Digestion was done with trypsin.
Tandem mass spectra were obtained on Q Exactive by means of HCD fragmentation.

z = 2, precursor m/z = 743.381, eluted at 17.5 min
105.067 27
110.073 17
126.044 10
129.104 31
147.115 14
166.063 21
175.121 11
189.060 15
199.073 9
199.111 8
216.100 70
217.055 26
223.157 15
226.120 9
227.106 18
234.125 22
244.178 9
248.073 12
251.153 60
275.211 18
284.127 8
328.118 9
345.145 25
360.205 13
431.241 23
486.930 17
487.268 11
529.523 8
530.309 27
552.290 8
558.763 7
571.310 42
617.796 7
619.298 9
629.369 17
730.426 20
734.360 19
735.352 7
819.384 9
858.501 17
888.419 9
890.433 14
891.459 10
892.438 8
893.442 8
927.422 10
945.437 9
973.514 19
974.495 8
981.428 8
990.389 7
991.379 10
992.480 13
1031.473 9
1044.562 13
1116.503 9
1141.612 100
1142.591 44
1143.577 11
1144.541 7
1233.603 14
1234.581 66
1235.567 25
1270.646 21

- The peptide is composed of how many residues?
  Residue count: 14.

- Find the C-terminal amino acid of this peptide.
  R = arginine.

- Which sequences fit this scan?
  SQEPADQTVVAGQR
How sure: confident
Other candidates: n/a

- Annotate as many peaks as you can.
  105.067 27 none
110.073 17 none
126.044 10 none
129.104 31 none
147.115 14 none
166.063 21 none
175.121 11 y(1)
189.060 15 none
199.073 9 b(2)-17
199.111 8 none
216.100 70 b(2)
217.055 26 none
223.157 15 none
226.120 9 none
227.106 18 none
234.125 22 none
244.178 9 none
248.073 12 none
251.153 60 none
275.211 18 none
284.127 8 internal PAD
328.118 9 b(3)-17
345.145 25 b(3)
360.205 13 y(3)
431.241 23 y(4)
486.930 17 none
487.268 11 y(9)^2+
529.523 8 none
530.309 27 y(5)
552.290 8 none
558.763 7 none
571.310 42 y(11)^2+
617.796 7 none
619.298 9 none
629.369 17 y(6)
730.426 20 y(7)
734.360 19 prec-18^2+
735.352 7 none
819.384 9 none
858.501 17 y(8)
888.419 9 none
890.433 14 none
891.459 10 none
892.438 8 none
893.442 8 none
927.422 10 none
945.437 9 none
973.514 19 y(9)
974.495 8 none
981.428 8 none
990.389 7 none
991.379 10 none
992.480 13 none
1031.473 9 none
1044.562 13 y(10)
1116.503 9 none
1141.612 100 y(11)
1142.591 44 none
1143.577 11 none
1144.541 7 none
1233.603 14 none
1234.581 66 none
1235.567 25 none
1270.646 21 y(12)

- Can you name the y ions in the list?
  y1, y3, y4, y5, y6, y7, y8, y9, y10, y11 and y12.

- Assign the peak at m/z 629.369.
  The ion y(6) accounts for m/z 629.369: the last 6 residues (VVAGQR), charge 1+.